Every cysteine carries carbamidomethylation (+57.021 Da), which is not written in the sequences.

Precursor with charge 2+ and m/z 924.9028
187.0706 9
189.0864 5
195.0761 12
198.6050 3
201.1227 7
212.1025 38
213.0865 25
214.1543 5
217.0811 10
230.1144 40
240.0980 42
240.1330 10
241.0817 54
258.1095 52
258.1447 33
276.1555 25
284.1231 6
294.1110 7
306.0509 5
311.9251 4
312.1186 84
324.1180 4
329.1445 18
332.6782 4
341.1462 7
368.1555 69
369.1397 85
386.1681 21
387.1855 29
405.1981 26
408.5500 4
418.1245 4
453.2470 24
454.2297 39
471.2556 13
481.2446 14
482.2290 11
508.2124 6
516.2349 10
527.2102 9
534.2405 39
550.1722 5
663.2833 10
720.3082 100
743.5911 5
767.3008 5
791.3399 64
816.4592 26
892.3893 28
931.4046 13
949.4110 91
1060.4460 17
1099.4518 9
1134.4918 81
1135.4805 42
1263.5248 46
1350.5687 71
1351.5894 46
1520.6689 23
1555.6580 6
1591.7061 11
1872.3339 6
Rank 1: QEAGISEGQGTAGEEEEK
Match confidence: 0.90
Alternatives: nothing close
Intensity explained: 77% | Bond coverage: 14 of 17 | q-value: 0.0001 | Taxon: Homo sapiens
Peak annotations: internal EG at 187.0706, internal SE-CO at 189.0864, internal IS at 201.1227, internal SE at 217.0811, a2 at 230.1144, b2-H2O at 240.0980, b2-NH3 at 241.0817, b2 at 258.1095, y2-H2O at 258.1447, y2 at 276.1555, b3-NH3 at 312.1186, b3 at 329.1445, b4-H2O at 368.1555, b4-NH3 at 369.1397, b4 at 386.1681, y3-H2O at 387.1855, y3 at 405.1981, b5-H2O at 481.2446, b5-NH3 at 482.2290, y4-H2O at 516.2349, y4 at 534.2405, y5 at 663.2833, y6 at 720.3082, y7 at 791.3399, y8 at 892.3893, y9-H2O at 931.4046, y9 at 949.4110, y10-NH3 at 1060.4460, y11 at 1134.4918, y12 at 1263.5248, y13 at 1350.5687, y15 at 1520.6689, b16-H2O at 1555.6580, y16 at 1591.7061

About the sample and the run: Species: Homo sapiens. The digestion used trypsin. Instrument | Q Exactive. Processing: isotope clusters collapsed and converted to charge 1; other peaks left as measured.